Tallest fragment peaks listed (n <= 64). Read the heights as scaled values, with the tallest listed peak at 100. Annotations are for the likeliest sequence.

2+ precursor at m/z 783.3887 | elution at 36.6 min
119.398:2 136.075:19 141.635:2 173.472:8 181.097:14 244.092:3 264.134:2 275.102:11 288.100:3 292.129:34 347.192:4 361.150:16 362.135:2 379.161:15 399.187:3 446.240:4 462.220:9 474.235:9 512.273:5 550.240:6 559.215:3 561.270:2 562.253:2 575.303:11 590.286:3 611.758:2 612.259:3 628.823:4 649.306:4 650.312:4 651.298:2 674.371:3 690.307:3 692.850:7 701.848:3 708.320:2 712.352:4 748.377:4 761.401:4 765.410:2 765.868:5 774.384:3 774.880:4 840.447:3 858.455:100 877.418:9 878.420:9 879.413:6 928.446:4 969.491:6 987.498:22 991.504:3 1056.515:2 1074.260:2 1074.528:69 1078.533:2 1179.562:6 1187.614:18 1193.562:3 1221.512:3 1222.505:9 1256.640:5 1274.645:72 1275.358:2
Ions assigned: 347.192 is y3; 462.220 is y4; 575.303 is y5; 674.371 is y6; 761.401 is y7; 858.455 is y8; 987.498 is y9; 1074.528 is y10; 1187.614 is y11; 1274.645 is y12; 292.129 is b2; 379.161 is b3; 708.320 is b6; 840.447 is y8-H2O; 969.491 is y9-H2O; 1056.515 is y10-H2O; 1256.640 is y12-H2O; 628.823 is y12-H2O 2+; 692.850 is y13-H2O 2+; 275.102 is b2-NH3; 361.150 is b3-H2O; 362.135 is b3-NH3; 474.235 is b4-H2O; 561.270 is b5-H2O; 562.253 is b5-NH3; 690.307 is b6-H2O; 264.134 is a2; 774.384 is precursor-H2O 2+; 774.880 is precursor-NH3 2+; 512.273 is PSVLD internal; 136.075 is Imm-Y
Candidate: YQSLSEPSVLDAEK [99%]
Mods: none; Molecular formula: C68H108N16O26; Calculated monoisotopic mass: 1564.7621 Da; Bonds covered: 10 of 13; Source protein: Hsp90-like protein (hsp90, B6JYK3); Protein positions: 47-60; Organism: Schizosaccharomyces japonicus; Residues whose order the peaks leave open: Y1-Q2, A12-K14

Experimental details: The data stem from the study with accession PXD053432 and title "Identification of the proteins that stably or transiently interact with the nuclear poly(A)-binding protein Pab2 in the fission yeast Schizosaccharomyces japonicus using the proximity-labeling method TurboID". The material is from Schizosaccharomyces japonicus. Conditions of this sample: material: vegetative cells; genotype: Pab2-TurboID fusion; treatment: bait: Pab2-TurboID proximity labeling; extract: streptavidin enrichment of biotinylated proteins. The digesting enzyme was trypsin. Tandem mass spectra were obtained on Orbitrap Fusion by means of HCD fragmentation.